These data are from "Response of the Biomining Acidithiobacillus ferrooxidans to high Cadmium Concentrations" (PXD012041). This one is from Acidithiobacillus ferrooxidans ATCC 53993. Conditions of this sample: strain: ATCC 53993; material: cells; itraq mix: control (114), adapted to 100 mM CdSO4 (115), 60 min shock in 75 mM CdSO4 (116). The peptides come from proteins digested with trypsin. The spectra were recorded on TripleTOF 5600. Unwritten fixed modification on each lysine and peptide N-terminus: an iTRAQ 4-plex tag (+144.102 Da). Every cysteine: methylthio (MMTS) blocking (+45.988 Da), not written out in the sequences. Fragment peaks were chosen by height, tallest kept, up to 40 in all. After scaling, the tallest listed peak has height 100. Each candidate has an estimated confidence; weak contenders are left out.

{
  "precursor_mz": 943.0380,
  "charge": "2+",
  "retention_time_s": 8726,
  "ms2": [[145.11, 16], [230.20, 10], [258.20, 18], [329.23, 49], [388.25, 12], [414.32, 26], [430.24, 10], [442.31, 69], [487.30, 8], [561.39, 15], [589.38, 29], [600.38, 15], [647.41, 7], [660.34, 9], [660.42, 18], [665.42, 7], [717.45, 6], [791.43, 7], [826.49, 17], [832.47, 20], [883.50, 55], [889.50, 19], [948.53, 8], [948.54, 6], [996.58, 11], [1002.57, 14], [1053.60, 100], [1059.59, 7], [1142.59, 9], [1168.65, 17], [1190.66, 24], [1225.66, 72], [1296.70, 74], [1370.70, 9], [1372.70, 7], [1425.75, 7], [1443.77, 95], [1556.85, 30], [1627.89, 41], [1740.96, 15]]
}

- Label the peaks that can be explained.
  whole tag 145.11, a1 230.20, b1 258.20, b2 329.23, a3 414.32, b3 442.31, y5 487.30, a4 561.39, b4 589.38, y6 600.38, b5 660.42, b6 717.45, y8 826.49, b7 832.47, y9 883.50, b8 889.50, y10 996.58, b9 1002.57, y11 1053.60, b10 1059.59, y12 1168.65, y13 1225.66, y14 1296.70, y15-H2O 1425.75, y15 1443.77, y16 1556.85, y17 1627.89

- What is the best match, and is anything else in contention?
  IAIFAGDGIGPEIVAAAR
Confidence: very high, 99%

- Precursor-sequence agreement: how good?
  We calculate m/z 943.0368, so the error is +1.3 ppm.

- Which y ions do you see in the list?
  y5, y6, y8, y9, y10, y11, y12, y13, y14, y15, y16 and y17.